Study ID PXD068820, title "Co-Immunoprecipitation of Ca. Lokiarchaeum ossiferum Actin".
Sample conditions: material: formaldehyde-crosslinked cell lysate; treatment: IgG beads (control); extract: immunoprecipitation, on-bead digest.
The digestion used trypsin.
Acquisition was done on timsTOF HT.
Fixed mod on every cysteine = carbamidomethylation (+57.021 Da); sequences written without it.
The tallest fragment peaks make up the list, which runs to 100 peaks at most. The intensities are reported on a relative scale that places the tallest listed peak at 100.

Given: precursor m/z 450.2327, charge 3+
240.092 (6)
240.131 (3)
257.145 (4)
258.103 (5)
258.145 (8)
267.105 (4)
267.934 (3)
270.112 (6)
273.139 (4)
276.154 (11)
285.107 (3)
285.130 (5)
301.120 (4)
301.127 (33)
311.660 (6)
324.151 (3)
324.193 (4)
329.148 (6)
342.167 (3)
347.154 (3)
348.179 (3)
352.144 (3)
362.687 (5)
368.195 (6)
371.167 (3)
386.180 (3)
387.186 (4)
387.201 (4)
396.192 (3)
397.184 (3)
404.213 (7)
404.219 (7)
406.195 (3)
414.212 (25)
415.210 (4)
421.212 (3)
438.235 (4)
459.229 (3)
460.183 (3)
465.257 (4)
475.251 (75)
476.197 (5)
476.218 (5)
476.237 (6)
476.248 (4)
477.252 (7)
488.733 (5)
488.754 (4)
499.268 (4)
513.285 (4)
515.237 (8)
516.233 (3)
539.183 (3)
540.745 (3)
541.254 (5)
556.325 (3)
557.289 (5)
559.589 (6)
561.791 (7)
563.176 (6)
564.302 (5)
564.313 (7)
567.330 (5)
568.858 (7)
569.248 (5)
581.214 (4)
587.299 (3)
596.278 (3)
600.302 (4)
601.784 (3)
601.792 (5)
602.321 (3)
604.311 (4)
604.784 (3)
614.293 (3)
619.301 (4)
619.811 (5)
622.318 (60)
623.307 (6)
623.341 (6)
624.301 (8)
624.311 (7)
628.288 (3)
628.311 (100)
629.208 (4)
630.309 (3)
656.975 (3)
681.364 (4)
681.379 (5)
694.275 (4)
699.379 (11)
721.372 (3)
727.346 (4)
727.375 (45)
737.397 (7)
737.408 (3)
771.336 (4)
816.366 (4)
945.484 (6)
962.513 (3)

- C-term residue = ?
  Lysine, i.e. K.

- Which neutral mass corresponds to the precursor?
  1347.676 Da, found by subtracting 1.00728 from the m/z and multiplying the difference by 3.

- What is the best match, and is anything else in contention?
  YHIVDVFAQEK (almost certain)

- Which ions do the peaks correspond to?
  257.145: b4 2+
258.145: y2-H2O
273.139: a2
276.154: y2
301.127: b2
311.660: y5 2+
387.186: y3-NH3
404.213: y3
414.212: b3
475.251: y4
513.285: b4
601.792: b10 2+
604.311: y5-H2O
622.318: y5
628.311: b5
699.379: a6
727.375: b6
945.484: b8